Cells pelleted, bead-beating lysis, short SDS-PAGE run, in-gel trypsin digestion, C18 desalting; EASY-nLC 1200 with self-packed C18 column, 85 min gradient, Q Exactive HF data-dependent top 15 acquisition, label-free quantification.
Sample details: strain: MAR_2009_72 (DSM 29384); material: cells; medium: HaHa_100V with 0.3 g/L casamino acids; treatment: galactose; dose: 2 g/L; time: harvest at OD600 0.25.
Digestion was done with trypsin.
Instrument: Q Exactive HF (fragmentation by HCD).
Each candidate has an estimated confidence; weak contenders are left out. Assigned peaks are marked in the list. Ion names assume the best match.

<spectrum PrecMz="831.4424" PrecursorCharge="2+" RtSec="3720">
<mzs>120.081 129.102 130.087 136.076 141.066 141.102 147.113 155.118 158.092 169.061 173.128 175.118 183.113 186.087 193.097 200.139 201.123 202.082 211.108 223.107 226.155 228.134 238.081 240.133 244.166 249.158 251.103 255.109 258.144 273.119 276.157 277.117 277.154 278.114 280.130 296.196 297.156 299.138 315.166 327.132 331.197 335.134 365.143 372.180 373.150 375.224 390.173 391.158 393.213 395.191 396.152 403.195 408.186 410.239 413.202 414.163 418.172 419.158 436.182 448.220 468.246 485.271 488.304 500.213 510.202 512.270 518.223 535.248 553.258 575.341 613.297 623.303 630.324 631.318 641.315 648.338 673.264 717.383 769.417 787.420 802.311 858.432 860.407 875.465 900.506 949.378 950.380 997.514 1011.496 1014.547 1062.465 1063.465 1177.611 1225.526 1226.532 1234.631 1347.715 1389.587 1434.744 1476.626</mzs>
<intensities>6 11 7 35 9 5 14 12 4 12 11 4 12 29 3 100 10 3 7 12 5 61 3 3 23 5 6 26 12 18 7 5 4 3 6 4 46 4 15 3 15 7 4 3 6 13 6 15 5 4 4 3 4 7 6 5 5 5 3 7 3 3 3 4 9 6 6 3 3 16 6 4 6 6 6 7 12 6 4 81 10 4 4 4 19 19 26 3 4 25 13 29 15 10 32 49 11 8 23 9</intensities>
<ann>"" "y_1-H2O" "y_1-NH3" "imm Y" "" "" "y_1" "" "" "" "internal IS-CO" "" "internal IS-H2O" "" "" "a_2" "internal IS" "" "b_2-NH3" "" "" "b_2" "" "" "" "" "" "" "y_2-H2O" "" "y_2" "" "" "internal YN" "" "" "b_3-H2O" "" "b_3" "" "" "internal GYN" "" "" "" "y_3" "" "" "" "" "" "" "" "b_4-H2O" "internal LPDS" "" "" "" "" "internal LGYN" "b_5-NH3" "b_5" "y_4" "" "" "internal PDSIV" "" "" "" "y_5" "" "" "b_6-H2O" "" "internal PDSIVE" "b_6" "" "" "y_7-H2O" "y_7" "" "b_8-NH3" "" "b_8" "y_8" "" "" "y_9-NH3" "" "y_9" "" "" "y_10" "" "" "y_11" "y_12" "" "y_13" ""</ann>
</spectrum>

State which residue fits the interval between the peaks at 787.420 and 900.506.
A difference of 113.086 is observed; it matches leucine or isoleucine (L/I), residue mass 113.084.

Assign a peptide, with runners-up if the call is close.
NISLGYNLPDSIVEK (very high, 99%)